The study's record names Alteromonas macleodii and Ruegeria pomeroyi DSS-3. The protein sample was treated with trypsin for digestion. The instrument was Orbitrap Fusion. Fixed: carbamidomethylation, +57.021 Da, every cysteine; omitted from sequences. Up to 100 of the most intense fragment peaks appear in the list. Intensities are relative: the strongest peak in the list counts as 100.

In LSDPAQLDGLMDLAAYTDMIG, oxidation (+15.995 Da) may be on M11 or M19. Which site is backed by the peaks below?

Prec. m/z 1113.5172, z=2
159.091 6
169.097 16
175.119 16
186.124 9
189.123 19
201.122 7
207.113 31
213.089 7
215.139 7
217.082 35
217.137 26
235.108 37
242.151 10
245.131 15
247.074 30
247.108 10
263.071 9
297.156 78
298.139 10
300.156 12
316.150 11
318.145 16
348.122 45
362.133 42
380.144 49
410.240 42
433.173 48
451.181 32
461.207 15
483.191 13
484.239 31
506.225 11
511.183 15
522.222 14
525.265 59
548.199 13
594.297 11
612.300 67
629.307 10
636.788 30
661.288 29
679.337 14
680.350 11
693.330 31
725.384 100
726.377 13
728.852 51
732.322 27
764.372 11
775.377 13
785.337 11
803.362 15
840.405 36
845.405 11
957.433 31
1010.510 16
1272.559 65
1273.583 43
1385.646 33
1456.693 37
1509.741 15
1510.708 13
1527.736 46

The peptide is LSDPAQLDGLM(ox)DLAAYTDMIG, with the modification on M11. The signal assigned to b12 at 1272.559, b14 at 1456.693 and b15 at 1527.736 is compatible with M11 and not with M19.

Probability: 99%
Assignments:
| m/z | ion |
|---|---|
| 189.123 | y2 |
| 201.122 | b2 |
| 297.156 | PAQ internal |
| 298.139 | b3-H2O |
| 300.156 | DLA internal |
| 316.150 | b3 |
| 318.145 | GLM(ox) internal |
| 348.122 | TDM internal |
| 362.133 | YTD-H2O internal |
| 380.144 | YTD internal |
| 410.240 | PAQL internal |
| 433.173 | DGLM(ox) internal |
| 451.181 | AYTD internal |
| 461.207 | TDMI internal |
| 484.239 | b5 |
| 511.183 | YTDM internal |
| 525.265 | PAQLD internal |
| 594.297 | b6-H2O |
| 612.300 | b6 |
| 725.384 | b7 |
| 840.405 | b8 |
| 1010.510 | b10 |
| 1272.559 | b12 |
| 1385.646 | b13 |
| 1456.693 | b14 |
| 1509.741 | b15-H2O |
| 1510.708 | b15-NH3 |
| 1527.736 | b15 |